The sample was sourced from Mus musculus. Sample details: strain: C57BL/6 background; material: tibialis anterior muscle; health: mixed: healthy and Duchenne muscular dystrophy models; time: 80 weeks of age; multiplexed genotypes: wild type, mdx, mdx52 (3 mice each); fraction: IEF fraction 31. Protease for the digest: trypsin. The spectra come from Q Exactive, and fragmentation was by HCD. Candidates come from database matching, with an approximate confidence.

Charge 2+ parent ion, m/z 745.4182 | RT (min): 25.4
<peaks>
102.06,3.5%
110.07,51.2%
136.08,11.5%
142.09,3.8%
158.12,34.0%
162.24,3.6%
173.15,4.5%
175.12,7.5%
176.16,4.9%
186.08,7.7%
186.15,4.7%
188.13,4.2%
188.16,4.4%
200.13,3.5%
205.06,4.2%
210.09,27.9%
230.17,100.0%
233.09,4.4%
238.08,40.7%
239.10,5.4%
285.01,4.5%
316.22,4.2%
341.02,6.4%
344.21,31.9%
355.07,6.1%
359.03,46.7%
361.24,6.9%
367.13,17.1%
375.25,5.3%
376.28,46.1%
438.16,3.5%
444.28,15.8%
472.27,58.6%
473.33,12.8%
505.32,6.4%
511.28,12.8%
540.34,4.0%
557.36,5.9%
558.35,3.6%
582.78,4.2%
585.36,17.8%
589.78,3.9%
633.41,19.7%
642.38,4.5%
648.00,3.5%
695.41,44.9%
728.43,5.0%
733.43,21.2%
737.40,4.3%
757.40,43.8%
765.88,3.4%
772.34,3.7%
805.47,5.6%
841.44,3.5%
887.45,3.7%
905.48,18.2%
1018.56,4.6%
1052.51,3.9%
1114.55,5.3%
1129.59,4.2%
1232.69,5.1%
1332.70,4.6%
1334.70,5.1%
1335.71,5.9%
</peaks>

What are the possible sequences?
(+229.16)-NQIGDK(+100.02)EK(+229.16)
How sure: strong

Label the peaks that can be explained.
y1	376.28
y2	505.32
y3	733.43
y5	905.48
y6	1018.56
b1	344.21
b2	472.27
b3	585.36
b4	642.38
b5	757.40
b7	1114.55
y7-NH3	1129.59
a1	316.22
a2	444.28
a3	557.36
imm E	102.06
whole tag	230.17

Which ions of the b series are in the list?
b1, b2, b3, b4, b5 and b7.